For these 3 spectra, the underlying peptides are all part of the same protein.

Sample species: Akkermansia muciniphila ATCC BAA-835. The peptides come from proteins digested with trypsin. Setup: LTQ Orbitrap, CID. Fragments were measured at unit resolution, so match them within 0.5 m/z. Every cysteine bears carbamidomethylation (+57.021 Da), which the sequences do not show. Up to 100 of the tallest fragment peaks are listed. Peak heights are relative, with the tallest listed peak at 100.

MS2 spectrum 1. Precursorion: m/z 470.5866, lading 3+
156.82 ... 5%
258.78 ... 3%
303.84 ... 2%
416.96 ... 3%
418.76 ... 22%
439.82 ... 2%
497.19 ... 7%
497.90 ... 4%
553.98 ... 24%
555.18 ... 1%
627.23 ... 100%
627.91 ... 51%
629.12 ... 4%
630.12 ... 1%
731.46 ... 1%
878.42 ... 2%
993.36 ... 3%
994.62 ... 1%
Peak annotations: [(878.42, "y7"), (993.36, "y8 +D"), (497.19, "y8++"), (627.23, "y10++ +FL"), (418.76, "y10+++"), (303.84, "b3 +GVF"), (416.96, "b4 +L"), (497.90, "b9++"), (553.98, "y9++ or b10++")]
First choice: GVFLDFADEIKR (99%)

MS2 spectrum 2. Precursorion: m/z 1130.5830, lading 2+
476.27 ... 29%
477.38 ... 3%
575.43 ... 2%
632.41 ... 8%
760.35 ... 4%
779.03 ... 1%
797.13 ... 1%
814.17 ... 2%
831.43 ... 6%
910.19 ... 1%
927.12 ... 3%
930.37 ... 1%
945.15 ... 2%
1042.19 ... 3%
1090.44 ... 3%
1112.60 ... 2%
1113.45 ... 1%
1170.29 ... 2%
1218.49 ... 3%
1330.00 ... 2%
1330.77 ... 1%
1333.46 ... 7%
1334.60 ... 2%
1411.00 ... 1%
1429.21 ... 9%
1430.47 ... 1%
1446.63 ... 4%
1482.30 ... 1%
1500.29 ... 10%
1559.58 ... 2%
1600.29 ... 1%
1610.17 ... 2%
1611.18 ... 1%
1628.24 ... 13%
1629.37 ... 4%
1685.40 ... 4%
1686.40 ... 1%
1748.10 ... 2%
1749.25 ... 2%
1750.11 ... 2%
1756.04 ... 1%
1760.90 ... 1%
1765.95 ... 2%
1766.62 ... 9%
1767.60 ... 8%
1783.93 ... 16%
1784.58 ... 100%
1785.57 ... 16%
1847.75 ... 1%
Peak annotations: [(476.27, "y4"), (575.43, "y5 +V"), (632.41, "y6 +G"), (760.35, "y7 +Q"), (831.43, "y8 +A"), (930.37, "y9 +V"), (1090.44, "y10 +C"), (1218.49, "y11 +Q"), (1333.46, "y12 +D"), (1446.63, "y13 +I"), (1559.58, "y14 +I"), (1042.19, "b10"), (1500.29, "b14"), (1784.58, "b17 +QGV"), (1766.62, "b17-H2O"), (477.38, "y4 isotope"), (1334.60, "y12 isotope"), (1785.57, "b17 isotope")]
First choice: LAEVSSNIIDQCVAQGVPFGR (90%)

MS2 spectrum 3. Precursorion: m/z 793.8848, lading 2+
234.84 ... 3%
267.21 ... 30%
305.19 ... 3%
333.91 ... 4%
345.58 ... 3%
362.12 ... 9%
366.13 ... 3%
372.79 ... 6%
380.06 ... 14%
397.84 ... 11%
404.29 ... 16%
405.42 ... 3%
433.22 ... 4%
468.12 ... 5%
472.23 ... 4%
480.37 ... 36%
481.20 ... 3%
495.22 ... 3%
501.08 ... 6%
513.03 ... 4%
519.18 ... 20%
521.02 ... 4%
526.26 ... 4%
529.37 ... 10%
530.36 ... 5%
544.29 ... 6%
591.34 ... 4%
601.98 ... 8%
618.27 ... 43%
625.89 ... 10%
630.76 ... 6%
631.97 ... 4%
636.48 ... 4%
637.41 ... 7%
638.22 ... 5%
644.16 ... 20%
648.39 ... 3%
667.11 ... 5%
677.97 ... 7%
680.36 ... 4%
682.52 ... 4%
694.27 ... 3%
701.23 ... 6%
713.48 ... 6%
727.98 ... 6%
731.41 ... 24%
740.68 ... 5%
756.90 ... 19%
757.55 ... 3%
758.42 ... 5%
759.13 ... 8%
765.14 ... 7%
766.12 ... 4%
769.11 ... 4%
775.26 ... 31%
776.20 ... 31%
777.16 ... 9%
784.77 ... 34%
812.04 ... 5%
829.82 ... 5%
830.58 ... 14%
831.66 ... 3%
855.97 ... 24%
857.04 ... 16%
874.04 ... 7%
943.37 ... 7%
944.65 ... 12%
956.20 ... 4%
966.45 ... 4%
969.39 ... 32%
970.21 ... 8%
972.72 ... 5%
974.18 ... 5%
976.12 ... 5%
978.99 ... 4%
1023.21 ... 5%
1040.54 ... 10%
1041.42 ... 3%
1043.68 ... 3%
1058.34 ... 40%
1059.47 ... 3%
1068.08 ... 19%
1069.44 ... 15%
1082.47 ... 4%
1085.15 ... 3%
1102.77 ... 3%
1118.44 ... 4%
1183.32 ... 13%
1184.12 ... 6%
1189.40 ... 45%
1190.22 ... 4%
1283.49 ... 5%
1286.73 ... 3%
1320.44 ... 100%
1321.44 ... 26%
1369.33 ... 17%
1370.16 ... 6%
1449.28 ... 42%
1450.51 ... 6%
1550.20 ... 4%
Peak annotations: [(404.29, "y4"), (519.18, "y5 +D"), (618.27, "y6 +V"), (731.41, "y7 +L"), (943.37, "y9 +LV"), (1058.34, "y10 +D"), (1189.40, "y11 +M"), (1320.44, "y12 +M"), (1449.28, "y13 +E"), (267.21, "b2 +HE"), (397.84, "b3 +M"), (644.16, "b5 +MD"), (756.90, "b6 +L"), (855.97, "b7 +V"), (969.39, "b8 +L"), (1068.08, "b9 +V"), (1183.32, "b10 +D"), (1369.33, "b12 +GE"), (380.06, "b3-H2O"), (625.89, "b5-H2O"), (784.77, "parent-H2O++"), (405.42, "y4 isotope"), (857.04, "b7 isotope"), (970.21, "b8 isotope"), (1059.47, "y10 isotope"), (1190.22, "y11 isotope"), (1321.44, "y12 isotope"), (1370.16, "b12 isotope")]
First choice: HEMMDLVLVDGEAK (99%)

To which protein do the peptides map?
succinate dehydrogenase (Amuc_0985, B2UQS9).

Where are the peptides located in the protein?
LAEVSSNIIDQCVAQGVPFGR (124-144), HEMMDLVLVDGEAK (197-210), GVFLDFADEIKR (368-379).

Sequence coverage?
47 of its 652 residues (7%).